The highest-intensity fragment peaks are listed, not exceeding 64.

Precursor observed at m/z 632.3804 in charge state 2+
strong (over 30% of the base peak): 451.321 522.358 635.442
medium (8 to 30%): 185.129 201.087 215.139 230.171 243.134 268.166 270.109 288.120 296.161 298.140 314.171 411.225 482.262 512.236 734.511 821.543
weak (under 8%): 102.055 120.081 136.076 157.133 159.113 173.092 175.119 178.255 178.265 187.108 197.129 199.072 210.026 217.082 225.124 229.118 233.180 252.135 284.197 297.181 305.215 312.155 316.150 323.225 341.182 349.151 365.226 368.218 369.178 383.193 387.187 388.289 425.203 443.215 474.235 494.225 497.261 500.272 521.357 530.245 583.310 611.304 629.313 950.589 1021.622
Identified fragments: y1 451.321; y2 522.358; y3 635.442; y4 734.511; y5 821.543; y6 950.589; y7 1021.622; b2 243.134; b3 314.171; b4 443.215; b5 530.245; b6 629.313; b2-H2O 225.124; b3-H2O 296.161; b4-H2O 425.203; b5-H2O 512.236; b6-H2O 611.304; a1 102.055; a2 215.139; internal-LA-CO 157.133; internal-SV-CO 159.113; internal-AE-CO 173.092; internal-LA 185.129; internal-SV 187.108; internal-ES-H2O 199.072; internal-AE 201.087; internal-ES 217.082; internal-AES-H2O 270.109; internal-VIA 284.197; internal-AES 288.120; internal-ESV-H2O 298.140; internal-ESV 316.150; internal-AESV 387.187; tag ion 305.215
Proposed peptide: ELAESVIAK(+304.21)
Confidence: high, 99%
Modifications: a TMTpro tag on K9; Elemental formula: C50[13C]7H99N11[15N]2O18; Source protein: Titin (Ttn, A2ASS6); Position in protein: 19681-19689; Organism: Mus musculus; Observed mass: 1262.746 Da; Residues whose order the peaks leave open: E1-L2

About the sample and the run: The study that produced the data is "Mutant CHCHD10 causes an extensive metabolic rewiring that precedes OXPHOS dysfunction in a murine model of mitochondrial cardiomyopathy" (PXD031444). Organism(s): Mus musculus. Sample conditions: material: heart. Protease for the digest: trypsin. The measurements used Orbitrap Fusion Lumos as the mass spectrometer and HCD for fragmentation.